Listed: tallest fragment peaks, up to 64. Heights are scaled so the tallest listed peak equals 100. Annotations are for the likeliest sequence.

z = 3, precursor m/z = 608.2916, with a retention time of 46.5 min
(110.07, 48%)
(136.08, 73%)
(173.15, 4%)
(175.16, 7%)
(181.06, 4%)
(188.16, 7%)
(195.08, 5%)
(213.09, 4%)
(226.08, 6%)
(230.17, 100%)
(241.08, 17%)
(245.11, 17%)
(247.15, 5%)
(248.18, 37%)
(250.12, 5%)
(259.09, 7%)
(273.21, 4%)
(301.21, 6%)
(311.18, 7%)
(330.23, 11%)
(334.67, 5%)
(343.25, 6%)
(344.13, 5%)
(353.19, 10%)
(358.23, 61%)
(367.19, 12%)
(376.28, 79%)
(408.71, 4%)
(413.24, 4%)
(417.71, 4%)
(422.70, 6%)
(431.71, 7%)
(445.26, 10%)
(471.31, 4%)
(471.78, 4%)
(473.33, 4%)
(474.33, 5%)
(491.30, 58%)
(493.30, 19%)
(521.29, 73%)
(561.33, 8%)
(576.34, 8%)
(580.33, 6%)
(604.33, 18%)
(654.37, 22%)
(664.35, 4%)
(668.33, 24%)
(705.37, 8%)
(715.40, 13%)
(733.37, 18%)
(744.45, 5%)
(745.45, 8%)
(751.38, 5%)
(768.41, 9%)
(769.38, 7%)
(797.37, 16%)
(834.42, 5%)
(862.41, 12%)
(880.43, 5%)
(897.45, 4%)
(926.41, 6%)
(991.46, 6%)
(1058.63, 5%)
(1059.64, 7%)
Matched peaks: 376.28 = y1, 491.30 = y2, 654.37 = y3, 768.41 = y4, 897.45 = y5, 358.23 = b1, 521.29 = b2, 668.33 = b3, 797.37 = b4, 926.41 = b5, 751.38 = y4-NH3, 880.43 = y5-NH3, 604.33 = b3-CH4SO, 733.37 = b4-CH4SO, 862.41 = b5-CH4SO, 991.46 = b6-CH4SO, 330.23 = a1, 493.30 = a2, 769.38 = a4, 241.08 = int. EE-H2O, 259.09 = int. EE, 136.08 = imm(Y), 230.17 = cleaved tag
Proposed peptides:
#1 (+229.16)-QYM(+15.99)EEENYDK(+229.16) (prob. 0.99)
Modified residues: a TMT 6/10/11-plex tag on the N-terminus, oxidation on M3 and a TMT 6/10/11-plex tag on K10; Chemical formula: C73[13C]8H121N15[15N]2O28S; Monoisotopic mass: 1821.8497 Da; Mass error: +1.8 ppm; Share of listed intensity explained: 66%; Backbone bonds with an ion: 9 of 9; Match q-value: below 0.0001; Taxon: Homo sapiens; Neutral mass: 1821.853 Da

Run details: Taxon: Homo sapiens. Recorded for this sample: strain: HUDEP2; material: cells; mixed conditions: wild type and HBB knockout. Proteolytic enzyme: trypsin. Precursors were fragmented using HCD; instrument: LTQ Orbitrap.